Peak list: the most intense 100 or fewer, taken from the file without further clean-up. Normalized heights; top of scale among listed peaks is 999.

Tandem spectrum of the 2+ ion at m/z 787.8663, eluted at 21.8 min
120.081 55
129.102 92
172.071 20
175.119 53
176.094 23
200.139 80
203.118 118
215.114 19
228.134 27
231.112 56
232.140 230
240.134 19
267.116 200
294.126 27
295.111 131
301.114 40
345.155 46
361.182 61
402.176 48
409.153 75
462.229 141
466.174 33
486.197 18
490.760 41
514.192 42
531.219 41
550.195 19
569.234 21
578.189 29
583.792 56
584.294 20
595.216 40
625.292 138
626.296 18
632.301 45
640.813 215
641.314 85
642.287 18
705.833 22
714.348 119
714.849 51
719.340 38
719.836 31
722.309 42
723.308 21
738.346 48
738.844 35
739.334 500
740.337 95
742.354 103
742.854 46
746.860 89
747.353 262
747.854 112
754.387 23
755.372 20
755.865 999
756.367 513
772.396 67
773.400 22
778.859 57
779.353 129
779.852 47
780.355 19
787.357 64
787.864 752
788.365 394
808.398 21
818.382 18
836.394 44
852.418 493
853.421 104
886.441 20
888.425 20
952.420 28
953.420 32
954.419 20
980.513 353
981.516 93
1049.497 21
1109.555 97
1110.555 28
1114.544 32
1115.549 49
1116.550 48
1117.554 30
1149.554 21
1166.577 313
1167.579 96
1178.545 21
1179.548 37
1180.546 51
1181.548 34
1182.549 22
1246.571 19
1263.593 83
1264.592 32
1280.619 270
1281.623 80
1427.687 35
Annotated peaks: immonium F at 120.081, int. NG at 172.071, y1+ at 175.119, int. IN-CO at 200.139, y2-NH3+ at 215.114, int. IN at 228.134, b2-CH4SO+ at 231.112, y2+ at 232.140, a2+ at 267.116, b2+ at 295.111, int. NGE at 301.114, b3-CH4SO+ at 345.155, y3+ at 361.182, b4-CH4SO+ at 402.176, b3+ at 409.153, y4+ at 462.229, b4+ at 466.174, y8++ at 490.760, b5-CH4SO+ at 531.219, b5-NH3+ at 578.189, y10++ at 583.792, y10++ M+1 at 584.294, b5+ at 595.216, y5+ at 625.292, y5+ M+1 at 626.296, y11-NH3++ at 632.301, y11++ at 640.813, y11++ M+1 at 641.314, y12-NH3++ at 705.833, y12++ at 714.348, y12++ M+1 at 714.849, y6-NH3+ at 722.309, y6-NH3+ M+1 at 723.308, y6+ at 739.334, y6+ M+1 at 740.337, prec-CH4SO++ at 755.865, prec-CH4SO++ M+1 at 756.367, b7-CH4SO+ at 772.396, b7-CH4SO+ M+1 at 773.400, prec-H2O++ at 778.859, prec-NH3++ at 779.353, prec-NH3++ M+1 at 779.852, prec-NH3++ M+2 at 780.355, prec++ at 787.864, prec++ M+1 at 788.365, a7+ at 808.398, b7-H2O+ at 818.382, b7+ at 836.394, y7+ at 852.418, y7+ M+1 at 853.421, b8-CH4SO+ at 886.441, y8+ at 980.513, y8+ M+1 at 981.516, b9-CH4SO+ at 1049.497, y9+ at 1109.555, y9+ M+1 at 1110.555, y10-NH3+ at 1149.554, y10+ at 1166.577, y10+ M+1 at 1167.579, y11-NH3+ at 1263.593, y11-NH3+ M+1 at 1264.592, y11+ at 1280.619, y11+ M+1 at 1281.623, y12+ at 1427.687
Top hit: M[+15.9949]FNGEKINYTEGR
Match probability: 0.99
Other candidates: -
Modifications: oxidation on M1 | Mass error: -0.9 ppm | Bonds covered: 12 of 12 | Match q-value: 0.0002 | Species: Homo sapiens | Residues whose order the peaks leave open: none

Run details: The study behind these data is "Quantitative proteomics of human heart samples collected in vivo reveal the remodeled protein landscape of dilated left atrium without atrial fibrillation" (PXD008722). The biological material was derived from Homo sapiens. Sample conditions: material: right atrium biopsy; clinical group: mitral valve regurgitation; fraction: 12. Enzyme: trypsin. Mass spectrometer Q Exactive, fragmentation HCD.